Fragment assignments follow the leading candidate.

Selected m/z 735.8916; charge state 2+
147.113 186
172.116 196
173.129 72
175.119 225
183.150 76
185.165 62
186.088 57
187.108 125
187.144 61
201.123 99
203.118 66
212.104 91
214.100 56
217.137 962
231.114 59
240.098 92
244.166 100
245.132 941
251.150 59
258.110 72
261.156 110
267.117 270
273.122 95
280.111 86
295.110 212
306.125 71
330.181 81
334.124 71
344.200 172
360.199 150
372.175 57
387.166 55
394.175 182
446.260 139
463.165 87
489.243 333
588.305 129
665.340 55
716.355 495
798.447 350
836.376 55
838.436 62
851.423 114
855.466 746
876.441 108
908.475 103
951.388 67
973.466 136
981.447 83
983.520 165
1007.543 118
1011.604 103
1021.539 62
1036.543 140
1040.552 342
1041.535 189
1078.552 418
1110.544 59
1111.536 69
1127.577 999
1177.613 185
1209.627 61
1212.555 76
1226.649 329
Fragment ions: y1 +R at 175.119 | y3 +NA at 360.199 | y4 +E at 489.243 | y5 +V at 588.305 | y7 +PL at 798.447 | y8 +G at 855.466 | y9 +Q at 983.520 | y10 +G at 1040.552 | y11 +S at 1127.577 | y12 +V at 1226.649 | b2 +ML at 245.132 | b3 +V at 344.200 | y8-NH3 at 838.436 | y11-NH3 at 1110.544 | y12-NH3 at 1209.627 | a2 at 217.137 | internal GQ at 186.088 | internal VS at 187.108 | internal SGQ at 273.122
Match: MLVSGQGPLVENAR (0.99)
Modified residues: none
Molecular formula: C62H107N19O20S
Intensity explained: 54%
Bond coverage: 10 of 13
Organism: Rattus norvegicus
Order not fixed by the main ion series: M1-L2, P8-L9, N12-A13

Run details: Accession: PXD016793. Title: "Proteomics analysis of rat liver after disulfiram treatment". Sample from Rattus norvegicus. Proteolytic enzyme: trypsin. Spectra from Q Exactive, fragmentation method HCD.